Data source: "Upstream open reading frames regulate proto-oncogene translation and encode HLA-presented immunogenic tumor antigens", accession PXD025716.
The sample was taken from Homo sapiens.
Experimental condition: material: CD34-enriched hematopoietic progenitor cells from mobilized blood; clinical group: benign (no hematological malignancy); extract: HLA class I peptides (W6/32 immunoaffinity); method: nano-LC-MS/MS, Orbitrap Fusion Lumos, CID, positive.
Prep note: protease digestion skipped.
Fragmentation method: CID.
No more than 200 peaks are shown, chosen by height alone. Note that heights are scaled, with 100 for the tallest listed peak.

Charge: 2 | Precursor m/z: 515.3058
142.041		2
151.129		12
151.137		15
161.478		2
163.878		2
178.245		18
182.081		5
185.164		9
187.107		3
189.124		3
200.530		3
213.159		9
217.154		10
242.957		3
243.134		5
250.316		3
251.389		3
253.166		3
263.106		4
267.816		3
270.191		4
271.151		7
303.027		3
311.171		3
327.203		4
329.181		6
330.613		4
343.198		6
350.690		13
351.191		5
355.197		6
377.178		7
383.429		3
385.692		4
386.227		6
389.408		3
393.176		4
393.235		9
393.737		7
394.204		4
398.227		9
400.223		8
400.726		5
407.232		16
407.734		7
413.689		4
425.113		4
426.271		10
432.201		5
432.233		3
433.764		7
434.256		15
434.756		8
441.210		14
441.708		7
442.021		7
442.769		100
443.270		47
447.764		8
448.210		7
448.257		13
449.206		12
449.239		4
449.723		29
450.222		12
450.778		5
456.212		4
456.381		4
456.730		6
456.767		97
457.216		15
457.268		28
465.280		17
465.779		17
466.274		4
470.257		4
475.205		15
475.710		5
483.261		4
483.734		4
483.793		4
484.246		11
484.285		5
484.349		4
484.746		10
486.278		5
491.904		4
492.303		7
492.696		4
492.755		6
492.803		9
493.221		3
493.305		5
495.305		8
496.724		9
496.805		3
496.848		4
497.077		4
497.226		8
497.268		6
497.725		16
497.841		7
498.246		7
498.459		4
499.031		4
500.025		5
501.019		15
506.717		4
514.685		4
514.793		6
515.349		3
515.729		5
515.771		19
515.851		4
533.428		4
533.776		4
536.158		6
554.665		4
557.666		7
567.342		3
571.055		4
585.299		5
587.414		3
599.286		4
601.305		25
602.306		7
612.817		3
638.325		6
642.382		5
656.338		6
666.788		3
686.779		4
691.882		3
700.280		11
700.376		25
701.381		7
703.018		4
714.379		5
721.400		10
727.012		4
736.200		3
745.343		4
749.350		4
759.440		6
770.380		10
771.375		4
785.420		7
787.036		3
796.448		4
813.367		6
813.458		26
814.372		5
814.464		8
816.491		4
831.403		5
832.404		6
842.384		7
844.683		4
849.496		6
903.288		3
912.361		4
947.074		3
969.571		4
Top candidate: NRSKDVLVV
Chance of being right: 0.99
Mods: none
Precursor mass error: -0.8 ppm
Share of listed intensity explained: 24%
Bonds covered: 6 of 8
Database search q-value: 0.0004
Protein match: Probable E3 ubiquitin-protein ligase HERC1 (HERC1, Q15751)
Residues: 3808-3816
Assigned peaks:
- y2, 217.154
- b2, 271.151
- int(KDV), 343.198
- b6++, 350.690
- b6++ isotope, 351.191
- b7-H2O++, 398.227
- b7++, 407.232
- b7++ isotope, 407.734
- b8-H2O++, 447.764
- b8-NH3++, 448.257
- b8++, 456.767
- b8++ isotope, 457.268
- b4, 486.278
- b5, 601.305
- b5 isotope, 602.306
- b6, 700.376
- b6 isotope, 701.381
- b7, 813.458
- b7 isotope, 814.464